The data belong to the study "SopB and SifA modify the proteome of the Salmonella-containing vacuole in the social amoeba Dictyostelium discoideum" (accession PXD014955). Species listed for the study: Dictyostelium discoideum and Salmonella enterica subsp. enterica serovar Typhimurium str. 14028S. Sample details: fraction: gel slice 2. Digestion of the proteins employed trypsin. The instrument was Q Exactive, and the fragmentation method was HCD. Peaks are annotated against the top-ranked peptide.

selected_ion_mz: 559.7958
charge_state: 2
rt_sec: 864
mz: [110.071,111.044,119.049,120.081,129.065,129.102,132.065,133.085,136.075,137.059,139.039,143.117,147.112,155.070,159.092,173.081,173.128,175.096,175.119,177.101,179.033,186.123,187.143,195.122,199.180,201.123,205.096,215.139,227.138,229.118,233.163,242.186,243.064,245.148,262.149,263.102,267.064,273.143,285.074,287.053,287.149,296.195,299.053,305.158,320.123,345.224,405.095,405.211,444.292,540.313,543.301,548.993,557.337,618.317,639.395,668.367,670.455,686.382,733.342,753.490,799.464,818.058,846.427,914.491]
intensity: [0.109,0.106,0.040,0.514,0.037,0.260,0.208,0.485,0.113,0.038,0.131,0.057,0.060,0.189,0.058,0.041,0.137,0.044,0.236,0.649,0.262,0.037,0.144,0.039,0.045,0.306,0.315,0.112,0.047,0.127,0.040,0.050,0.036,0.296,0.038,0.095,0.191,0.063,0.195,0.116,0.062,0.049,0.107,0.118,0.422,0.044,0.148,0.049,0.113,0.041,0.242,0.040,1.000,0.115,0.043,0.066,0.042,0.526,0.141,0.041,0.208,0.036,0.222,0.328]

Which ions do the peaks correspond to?
120.081 [F immonium] | 175.119 [y1] | 177.101 [a2] | 187.143 [internal-TL-CO] | 201.123 [internal-DI-CO] | 205.096 [b2] | 215.139 [internal-TL] | 229.118 [internal-DI] | 263.102 [internal-FD] | 320.123 [b3] | 540.313 [y5-NH3] | 557.337 [y5] | 668.367 [y6-H2O] | 686.382 [y6] | 799.464 [y7] | 914.491 [y8]

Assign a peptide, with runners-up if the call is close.
* GFDIEPTLAR	99%

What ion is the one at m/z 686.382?
The peak at m/z 686.382 belongs to y6, i.e. the last 6 residues (EPTLAR), charge 1+.

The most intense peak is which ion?
For m/z 557.337, the assignment is y5: the last 5 residues (PTLAR), charge 1+.

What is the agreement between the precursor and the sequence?
Since the calculated m/z is 559.7957, the error works out to +0.2 ppm.